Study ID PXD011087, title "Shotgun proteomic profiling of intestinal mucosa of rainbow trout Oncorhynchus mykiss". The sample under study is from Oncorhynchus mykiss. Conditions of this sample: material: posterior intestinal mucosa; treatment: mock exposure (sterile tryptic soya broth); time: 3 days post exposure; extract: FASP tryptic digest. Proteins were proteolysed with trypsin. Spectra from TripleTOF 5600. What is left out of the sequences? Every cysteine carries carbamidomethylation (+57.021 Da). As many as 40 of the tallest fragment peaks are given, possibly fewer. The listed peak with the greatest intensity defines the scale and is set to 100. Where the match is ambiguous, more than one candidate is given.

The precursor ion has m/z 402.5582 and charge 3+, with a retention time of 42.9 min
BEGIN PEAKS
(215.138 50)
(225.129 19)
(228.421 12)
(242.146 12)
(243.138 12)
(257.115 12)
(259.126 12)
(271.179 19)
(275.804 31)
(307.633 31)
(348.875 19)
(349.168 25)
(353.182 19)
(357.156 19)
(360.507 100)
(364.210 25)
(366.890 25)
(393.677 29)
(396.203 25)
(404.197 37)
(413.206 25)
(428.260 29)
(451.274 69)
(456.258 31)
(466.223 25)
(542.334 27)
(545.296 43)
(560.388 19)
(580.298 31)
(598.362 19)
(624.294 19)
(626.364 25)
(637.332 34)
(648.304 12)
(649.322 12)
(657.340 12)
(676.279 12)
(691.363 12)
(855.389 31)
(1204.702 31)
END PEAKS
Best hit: IRGELGEYIR, fairly confident
Modified residues: none; Chemical formula: C53H88N16O16; Error: -3.0 ppm; Backbone bonds with an ion: 3 of 9; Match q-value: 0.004; Measured neutral mass: 1204.653 Da
Annotation: 637.33: y5, 456.26: b4, 428.26: a4, 626.36: b6, 271.18: y2-17